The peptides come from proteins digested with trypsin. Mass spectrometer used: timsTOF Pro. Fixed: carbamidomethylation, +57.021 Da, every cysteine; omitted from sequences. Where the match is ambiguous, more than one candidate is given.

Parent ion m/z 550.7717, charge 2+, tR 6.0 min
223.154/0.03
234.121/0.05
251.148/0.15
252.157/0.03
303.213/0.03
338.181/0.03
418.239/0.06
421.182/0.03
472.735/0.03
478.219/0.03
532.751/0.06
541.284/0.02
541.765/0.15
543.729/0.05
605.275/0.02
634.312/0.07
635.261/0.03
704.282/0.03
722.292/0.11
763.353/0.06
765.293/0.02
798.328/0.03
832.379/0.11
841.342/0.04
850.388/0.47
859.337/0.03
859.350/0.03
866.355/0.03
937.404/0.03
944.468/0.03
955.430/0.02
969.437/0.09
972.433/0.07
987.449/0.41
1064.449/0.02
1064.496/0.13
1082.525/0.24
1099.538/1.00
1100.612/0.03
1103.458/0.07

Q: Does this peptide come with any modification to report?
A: The answer is no.

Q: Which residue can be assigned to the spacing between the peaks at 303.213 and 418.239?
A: Here the gap is 115.026, a match for aspartate (D) with its residue mass of 115.027.

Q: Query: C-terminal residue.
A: Lysine, symbol K.

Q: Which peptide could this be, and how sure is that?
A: LHSESEDRK
Assignment confidence: 0.99

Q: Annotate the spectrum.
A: 850.388 = y7, 987.449 = y8, 251.148 = b2, 541.765 = parent-H2O++, 832.379 = y7-H2O, 969.437 = y8-H2O, 634.312 = y5, 763.353 = y6, 418.239 = y3, 303.213 = y2, 223.154 = a2, 937.404 = b8-NH3, 798.328 = b7, 338.181 = b3

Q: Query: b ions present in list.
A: b2, b3 and b7.

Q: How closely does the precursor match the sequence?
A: The mass error is +2.8 ppm, as the calculated m/z is 550.7702.

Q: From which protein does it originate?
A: PspA/IM30 family regulatory protein (CCNA_02447, A0A0H3CC43), residues 188 to 196.

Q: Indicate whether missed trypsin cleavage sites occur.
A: Total missed: 1 (after R8).